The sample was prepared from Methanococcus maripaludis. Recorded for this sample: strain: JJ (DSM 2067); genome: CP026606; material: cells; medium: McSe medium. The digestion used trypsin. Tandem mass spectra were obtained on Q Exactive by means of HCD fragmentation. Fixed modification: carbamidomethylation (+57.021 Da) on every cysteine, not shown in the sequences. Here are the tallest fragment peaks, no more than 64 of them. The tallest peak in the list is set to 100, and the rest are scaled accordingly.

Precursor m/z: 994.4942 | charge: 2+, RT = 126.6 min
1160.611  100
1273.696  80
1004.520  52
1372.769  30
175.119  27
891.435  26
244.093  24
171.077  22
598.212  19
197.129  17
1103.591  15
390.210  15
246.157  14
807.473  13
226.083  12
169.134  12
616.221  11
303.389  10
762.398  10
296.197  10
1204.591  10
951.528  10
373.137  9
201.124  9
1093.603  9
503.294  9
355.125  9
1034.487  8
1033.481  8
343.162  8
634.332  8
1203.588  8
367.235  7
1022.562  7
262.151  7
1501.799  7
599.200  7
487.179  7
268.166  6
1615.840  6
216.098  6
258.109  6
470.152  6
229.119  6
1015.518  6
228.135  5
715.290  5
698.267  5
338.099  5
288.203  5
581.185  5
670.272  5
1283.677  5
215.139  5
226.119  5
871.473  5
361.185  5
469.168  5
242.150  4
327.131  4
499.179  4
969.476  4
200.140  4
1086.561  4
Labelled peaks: y11 at 1160.611, y12 at 1273.696, y9 at 1004.520, y13 at 1372.769, y1 at 175.119, y8 at 891.435, b2 at 244.093, b5-H2O at 598.212, y10 at 1103.591, y4 at 390.210, b2-H2O at 226.083, b5 at 616.221, y7 at 762.398, b3 at 373.137, EV-CO internal at 201.124, y5 at 503.294, b3-H2O at 355.125, NEV internal at 343.162, y6 at 634.332, y2 at 262.151, y14 at 1501.799, b5-NH3 at 599.200, b4 at 487.179, y15 at 1615.840, a2 at 216.098, EQ internal at 258.109, b4-NH3 at 470.152, EV internal at 229.119, b6 at 715.290, b6-NH3 at 698.267, b4-H2O at 469.168, LGA internal at 242.150, y10-NH3 at 1086.561
Best hit: ENENEVLGVIEQMLGASR (99%)
PTMs: none
Molecular formula: C82H138N24O31S
Precursor mass error: +2.9 ppm
Bond coverage: 15 of 17
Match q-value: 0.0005
Protein: Translation initiation factor 1A (eif1a, Q6LZM1)
Protein's organism: Methanococcus maripaludis
Stretches of unproven order: E1-N2, G15-A16